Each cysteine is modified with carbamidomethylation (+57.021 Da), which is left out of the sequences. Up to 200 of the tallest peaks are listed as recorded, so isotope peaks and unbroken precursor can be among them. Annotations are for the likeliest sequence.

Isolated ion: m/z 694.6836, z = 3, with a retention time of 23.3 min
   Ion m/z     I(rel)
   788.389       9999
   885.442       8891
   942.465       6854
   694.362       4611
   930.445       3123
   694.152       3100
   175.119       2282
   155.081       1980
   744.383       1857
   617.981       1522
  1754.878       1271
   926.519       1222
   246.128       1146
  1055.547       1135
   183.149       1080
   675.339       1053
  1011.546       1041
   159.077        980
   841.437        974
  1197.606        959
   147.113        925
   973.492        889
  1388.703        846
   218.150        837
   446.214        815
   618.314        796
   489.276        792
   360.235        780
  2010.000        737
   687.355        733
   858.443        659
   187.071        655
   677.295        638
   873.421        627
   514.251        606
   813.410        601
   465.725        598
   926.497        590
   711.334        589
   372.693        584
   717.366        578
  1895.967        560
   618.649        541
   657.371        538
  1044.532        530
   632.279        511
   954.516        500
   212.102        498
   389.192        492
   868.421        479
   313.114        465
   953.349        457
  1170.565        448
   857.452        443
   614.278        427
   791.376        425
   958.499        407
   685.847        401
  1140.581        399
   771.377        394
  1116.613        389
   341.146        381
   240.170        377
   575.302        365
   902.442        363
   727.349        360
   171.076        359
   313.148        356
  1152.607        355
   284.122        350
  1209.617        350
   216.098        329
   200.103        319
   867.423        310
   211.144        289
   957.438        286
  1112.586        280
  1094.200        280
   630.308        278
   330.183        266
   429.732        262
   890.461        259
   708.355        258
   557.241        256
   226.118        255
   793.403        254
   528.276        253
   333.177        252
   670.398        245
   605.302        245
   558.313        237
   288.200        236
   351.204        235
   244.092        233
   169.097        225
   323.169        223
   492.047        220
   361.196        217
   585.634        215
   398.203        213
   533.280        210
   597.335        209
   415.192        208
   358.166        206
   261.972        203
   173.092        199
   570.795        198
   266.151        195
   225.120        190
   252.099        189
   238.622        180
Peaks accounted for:
m/z 155.081: internal PG
m/z 159.077: a2
m/z 171.076: internal P[+15.9949]G
m/z 175.119: y1
m/z 183.149: internal PI-CO
m/z 187.071: b2
m/z 211.144: internal PI
m/z 284.122: b3
m/z 313.148: a4
m/z 341.146: b4
m/z 360.235: y3
m/z 389.192: internal PGPH
m/z 446.214: internal PGPHG
m/z 465.725: b10^2
m/z 489.276: y4
m/z 514.251: b11^2
m/z 528.276: y10^2
m/z 533.280: internal PHGIQ
m/z 557.241: b6-H2O
m/z 570.795: b12^2
m/z 614.278: internal P[+15.9949]GEEGK
m/z 632.279: b7
m/z 675.339: y6
m/z 717.366: y14-NH3^2
m/z 727.349: b8-H2O
m/z 788.389: y7
m/z 867.423: y8-H2O
m/z 868.421: y8-NH3
m/z 873.421: b9
m/z 885.442: y8
m/z 902.442: a10
m/z 930.445: b10
m/z 942.465: y9
m/z 1055.547: y10
m/z 1112.586: a12
m/z 1140.581: b12
m/z 1152.607: y11
m/z 1197.606: b13
m/z 1209.617: y12
m/z 1895.967: y19
Proposed sequence: GEPGPHGIQGPIGPP[+15.9949]GEEGKR, favoured, 75%
Measured neutral mass: 2081.029 Da

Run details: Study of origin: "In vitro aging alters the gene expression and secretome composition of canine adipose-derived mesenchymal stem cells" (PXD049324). The analysed material came from Canis lupus familiaris. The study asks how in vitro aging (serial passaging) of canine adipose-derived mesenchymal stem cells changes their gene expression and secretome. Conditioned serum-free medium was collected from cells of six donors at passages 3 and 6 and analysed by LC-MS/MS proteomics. Sample conditions: strain: adipose-derived mesenchymal stem cells; material: secretome (conditioned culture medium); health: healthy donor; medium: serum-free DMEM low glucose, 48 h; extract: TCA/deoxycholate protein precipitation, trypsin digest. Cleaved with trypsin. Which instrument? Q Exactive Plus.